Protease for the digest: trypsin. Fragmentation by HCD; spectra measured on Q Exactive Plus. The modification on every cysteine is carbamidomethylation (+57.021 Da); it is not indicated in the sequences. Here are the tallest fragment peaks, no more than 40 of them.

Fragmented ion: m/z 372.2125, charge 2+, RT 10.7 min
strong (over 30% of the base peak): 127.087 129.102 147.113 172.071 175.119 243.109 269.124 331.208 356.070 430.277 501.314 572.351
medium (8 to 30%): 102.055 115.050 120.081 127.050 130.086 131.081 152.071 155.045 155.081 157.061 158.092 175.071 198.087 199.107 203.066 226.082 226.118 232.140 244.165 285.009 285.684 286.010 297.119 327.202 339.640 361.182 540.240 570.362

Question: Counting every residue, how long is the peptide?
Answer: It has 8 residues.

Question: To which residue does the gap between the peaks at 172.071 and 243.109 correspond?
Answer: The separation is 71.038, consistent with alanine (A) at residue mass 71.037.

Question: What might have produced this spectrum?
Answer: GNAAVGVR - 99%

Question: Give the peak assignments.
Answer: 430.277 y4 | 172.071 b2 | 331.208 y3 | 501.314 y5 | 572.351 y6 | 175.119 y1 | 243.109 b3 | 155.045 b2-NH3 | 297.119 b4-NH3 | 226.082 b3-NH3 | 158.092 y1-NH3 | 327.202 internal AVGV

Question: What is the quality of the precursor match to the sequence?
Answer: Calculated m/z 372.2116 implies an error of +2.5 ppm.

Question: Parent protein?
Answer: Proteasome subunit alpha type (AXG93_4542s1180, A0A176W0K4), residues 30 to 37; it is shared, with other genes numbering 1.

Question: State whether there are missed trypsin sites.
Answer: Missed cleavages: none.